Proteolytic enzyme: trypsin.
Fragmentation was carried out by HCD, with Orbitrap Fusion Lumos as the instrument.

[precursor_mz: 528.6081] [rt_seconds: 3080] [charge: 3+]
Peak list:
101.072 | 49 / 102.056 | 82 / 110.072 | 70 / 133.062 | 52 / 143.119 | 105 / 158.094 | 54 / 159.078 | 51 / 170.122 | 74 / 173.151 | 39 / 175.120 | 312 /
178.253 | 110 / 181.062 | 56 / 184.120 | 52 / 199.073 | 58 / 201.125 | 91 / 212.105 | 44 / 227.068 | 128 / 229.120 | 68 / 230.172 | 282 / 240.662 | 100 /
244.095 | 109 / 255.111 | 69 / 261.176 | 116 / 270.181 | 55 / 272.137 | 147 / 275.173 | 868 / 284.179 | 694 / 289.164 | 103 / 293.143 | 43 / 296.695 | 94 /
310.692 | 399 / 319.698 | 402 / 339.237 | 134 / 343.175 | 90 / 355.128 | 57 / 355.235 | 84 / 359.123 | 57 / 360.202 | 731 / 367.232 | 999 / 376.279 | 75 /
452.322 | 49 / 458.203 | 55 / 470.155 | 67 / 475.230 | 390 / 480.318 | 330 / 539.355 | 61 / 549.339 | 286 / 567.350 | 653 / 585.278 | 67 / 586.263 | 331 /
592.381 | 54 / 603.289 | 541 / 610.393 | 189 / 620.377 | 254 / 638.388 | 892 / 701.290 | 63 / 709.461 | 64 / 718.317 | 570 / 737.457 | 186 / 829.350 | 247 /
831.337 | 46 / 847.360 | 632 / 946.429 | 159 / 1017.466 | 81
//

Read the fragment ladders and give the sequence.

The precursor m/z of 528.6081 at charge 3+ translates to a neutral mass of 1582.802 Da.

Here is the y series, read from the C-terminus and starting from water plus a proton (19.018):
y1 175.120: +156.102 = R
y2 289.164: +114.044 = N
y3 360.202: +71.038 = A
y4 475.230: +115.028 = D
y5 603.289: +128.059 = Q
y6 718.317: +115.028 = D
y7 847.360: +129.043 = E
y8 946.429: +99.069 = V
y9 1017.466: +71.037 = A
MH+ - last y ion: 566.34 = an unread stretch

In the b series, reading runs from the N-terminus and begins at a proton (1.007):
b1 367.232: +366.225 = H with the terminal +229.16
b2 480.318: +113.086 = L/I
b3 567.350: +87.032 = S
b4 638.388: +71.038 = A
b5 737.457: +99.069 = V

The peptide (+229.16)-HLSAVEDQDANR is the match, with a theoretical mass of 1582.790 Da. These steps cannot tell L from I.

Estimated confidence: very high, 99%
Peak assignments: 175.120: y1, 289.164: y2, 360.202: y3, 475.230: y4, 603.289: y5, 718.317: y6, 847.360: y7, 946.429: y8, 1017.466: y9, 367.232: b1, 184.120: b1^2+, 480.318: b2, 240.662: b2^2+, 567.350: b3, 284.179: b3^2+, 638.388: b4, 319.698: b4^2+, 737.457: b5, 158.094: y1-NH3, 272.137: y2-NH3, 343.175: y3-NH3, 458.203: y4-NH3, 585.278: y5-H2O, 586.263: y5-NH3, 293.143: y5-H2O^2+, 701.290: y6-NH3, 829.350: y7-H2O, 549.339: b3-H2O, 275.173: b3-H2O^2+, 620.377: b4-H2O, 310.692: b4-H2O^2+, 339.237: a1, 452.322: a2, 539.355: a3, 610.393: a4, 709.461: a5, 159.078: int. SA, 201.125: int. LS, 229.120: int. VE, 244.095: int. DQ, 359.123: int. DQD, 101.072: imm. Q, 102.056: imm. E, 110.072: imm. H, 230.172: tag ion